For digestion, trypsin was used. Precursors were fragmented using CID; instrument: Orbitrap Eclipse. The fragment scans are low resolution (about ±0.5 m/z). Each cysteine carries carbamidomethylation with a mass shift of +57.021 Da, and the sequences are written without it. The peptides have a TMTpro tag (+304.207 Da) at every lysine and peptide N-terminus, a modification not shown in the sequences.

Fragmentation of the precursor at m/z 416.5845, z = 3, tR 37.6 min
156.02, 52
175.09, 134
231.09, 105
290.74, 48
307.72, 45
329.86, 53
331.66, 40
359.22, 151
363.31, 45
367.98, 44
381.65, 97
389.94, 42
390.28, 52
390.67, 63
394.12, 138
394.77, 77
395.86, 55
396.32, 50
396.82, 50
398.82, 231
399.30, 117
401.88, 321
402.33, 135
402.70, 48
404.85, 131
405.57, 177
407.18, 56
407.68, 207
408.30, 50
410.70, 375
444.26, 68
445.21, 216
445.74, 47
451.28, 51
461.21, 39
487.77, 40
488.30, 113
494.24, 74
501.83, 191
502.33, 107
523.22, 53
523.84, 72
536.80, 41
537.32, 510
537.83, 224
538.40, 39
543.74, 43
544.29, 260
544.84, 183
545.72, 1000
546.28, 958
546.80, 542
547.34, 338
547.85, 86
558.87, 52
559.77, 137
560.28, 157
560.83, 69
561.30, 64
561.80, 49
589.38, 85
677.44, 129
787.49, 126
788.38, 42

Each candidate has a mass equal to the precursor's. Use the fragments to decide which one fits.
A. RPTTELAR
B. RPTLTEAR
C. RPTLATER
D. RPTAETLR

RPTTELAR, candidate A. Matched b and y ions stand at 12 for A, 9 for B, 9 for C and 8 for D.

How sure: almost certain, 98%
Annotation: 175.09 is y1, 231.09 is b1++, 359.22 is y3, 394.12 is y7++, 410.70 is precursor-H2O+++, 445.21 is b5++, 461.21 is b1, 488.30 is y4, 501.83 is b6++, 537.32 is b7++, 589.38 is y5, 787.49 is y7, 788.38 is y7 isotope